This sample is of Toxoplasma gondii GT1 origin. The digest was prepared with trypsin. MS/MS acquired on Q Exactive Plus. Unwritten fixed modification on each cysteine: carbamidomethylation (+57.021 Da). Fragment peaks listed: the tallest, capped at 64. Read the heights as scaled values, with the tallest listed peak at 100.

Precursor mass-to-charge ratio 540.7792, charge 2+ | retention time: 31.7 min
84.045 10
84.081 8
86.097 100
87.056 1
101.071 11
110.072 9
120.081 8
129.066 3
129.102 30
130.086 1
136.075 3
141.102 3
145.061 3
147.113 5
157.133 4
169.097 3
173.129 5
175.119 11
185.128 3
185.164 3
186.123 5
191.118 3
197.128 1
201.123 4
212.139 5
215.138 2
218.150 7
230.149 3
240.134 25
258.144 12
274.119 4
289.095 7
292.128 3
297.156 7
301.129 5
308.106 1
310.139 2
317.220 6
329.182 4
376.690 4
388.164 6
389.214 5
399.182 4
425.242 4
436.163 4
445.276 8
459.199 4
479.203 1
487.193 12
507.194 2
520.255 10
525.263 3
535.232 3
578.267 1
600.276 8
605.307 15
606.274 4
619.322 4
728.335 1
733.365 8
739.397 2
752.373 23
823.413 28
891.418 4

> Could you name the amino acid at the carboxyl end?
Lysine (K)

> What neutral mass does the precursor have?
(m/z − 1.00728) × 2 = 1079.544 Da.

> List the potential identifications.
GSIAFCGAVAK, very strong

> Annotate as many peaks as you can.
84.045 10 none
84.081 8 imm K-NH3
86.097 100 imm L/I
87.056 1 none
101.071 11 int. GA-CO
110.072 9 none
120.081 8 imm F
129.066 3 int. GA
129.102 30 y1-H2O
130.086 1 y1-NH3
136.075 3 none
141.102 3 none
145.061 3 b2
147.113 5 y1
157.133 4 int. IA-CO
169.097 3 none
173.129 5 none
175.119 11 none
185.128 3 int. IA
185.164 3 none
186.123 5 none
191.118 3 none
197.128 1 none
201.123 4 y2-NH3
212.139 5 none
215.138 2 none
218.150 7 y2
230.149 3 a3
240.134 25 b3-H2O
258.144 12 b3
274.119 4 none
289.095 7 int. CGA
292.128 3 none
297.156 7 none
301.129 5 none
308.106 1 int. FC
310.139 2 none
317.220 6 y3
329.182 4 b4
376.690 4 y7^2
388.164 6 int. CGAV
389.214 5 none
399.182 4 none
425.242 4 none
436.163 4 int. AFCG
445.276 8 y5
459.199 4 none
479.203 1 none
487.193 12 none
507.194 2 none
520.255 10 none
525.263 3 none
535.232 3 none
578.267 1 none
600.276 8 none
605.307 15 y6
606.274 4 none
619.322 4 none
728.335 1 none
733.365 8 none
739.397 2 none
752.373 23 y7
823.413 28 y8
891.418 4 none
Likely co-fragmented peptide: HYGEIQSANVMVDR (3+), giving 175.119 (y1) | 301.129 (b2) | 389.214 (y3) | 487.193 (b4) | 520.255 (y4) | 600.276 (b5) | 619.322 (y5) | 728.335 (b6) | 733.365 (y6)